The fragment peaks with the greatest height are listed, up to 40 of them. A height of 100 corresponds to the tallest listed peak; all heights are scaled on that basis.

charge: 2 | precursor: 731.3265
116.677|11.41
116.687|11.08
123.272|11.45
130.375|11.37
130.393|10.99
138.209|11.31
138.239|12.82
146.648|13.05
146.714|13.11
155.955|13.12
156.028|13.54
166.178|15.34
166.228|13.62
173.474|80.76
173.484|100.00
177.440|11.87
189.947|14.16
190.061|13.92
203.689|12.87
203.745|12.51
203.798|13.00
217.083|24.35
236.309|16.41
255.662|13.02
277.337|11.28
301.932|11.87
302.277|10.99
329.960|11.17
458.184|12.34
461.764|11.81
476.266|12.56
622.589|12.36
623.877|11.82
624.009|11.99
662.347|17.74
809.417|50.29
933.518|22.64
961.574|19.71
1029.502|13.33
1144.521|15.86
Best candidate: TDTDGYFWIMGR
Probability: 0.99
Calculated monoisotopic mass: 1460.6395 Da
Precursor mass error: -0.7 ppm
Bonds covered: 6 of 11
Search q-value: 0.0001
Organism: Nitratidesulfovibrio vulgaris
Neutral mass: 1460.638 Da
Order taken from the database: T1-D2, G5-Y6, I9-R12
Annotated peaks:
116.677|11.41 ?
116.687|11.08 ?
123.272|11.45 ?
130.375|11.37 ?
130.393|10.99 ?
138.209|11.31 ?
138.239|12.82 ?
146.648|13.05 ?
146.714|13.11 ?
155.955|13.12 ?
156.028|13.54 ?
166.178|15.34 ?
166.228|13.62 ?
173.474|80.76 ?
173.484|100.00 ?
177.440|11.87 ?
189.947|14.16 ?
190.061|13.92 ?
203.689|12.87 ?
203.745|12.51 ?
203.798|13.00 ?
217.083|24.35 b2
236.309|16.41 ?
255.662|13.02 ?
277.337|11.28 ?
301.932|11.87 ?
302.277|10.99 ?
329.960|11.17 ?
458.184|12.34 ?
461.764|11.81 ?
476.266|12.56 y4
622.589|12.36 ?
623.877|11.82 ?
624.009|11.99 ?
662.347|17.74 y5
809.417|50.29 y6
933.518|22.64 ?
961.574|19.71 ?
1029.502|13.33 y8
1144.521|15.86 y9

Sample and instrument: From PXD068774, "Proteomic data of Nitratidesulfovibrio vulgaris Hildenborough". Material from Nitratidesulfovibrio vulgaris str. Hildenborough was analysed. Recorded for this sample: strain: Hildenborough DSM 644; material: whole cell pellet; treatment: no sulfamethoxazole; dose: 0 µM; medium: hydrogen, acetate, sulfate; time: day 31, late stationary phase; extract: tryptic digest of crude extract. Proteolysis was carried out with trypsin. The spectra come from Orbitrap Fusion, and fragmentation was by HCD.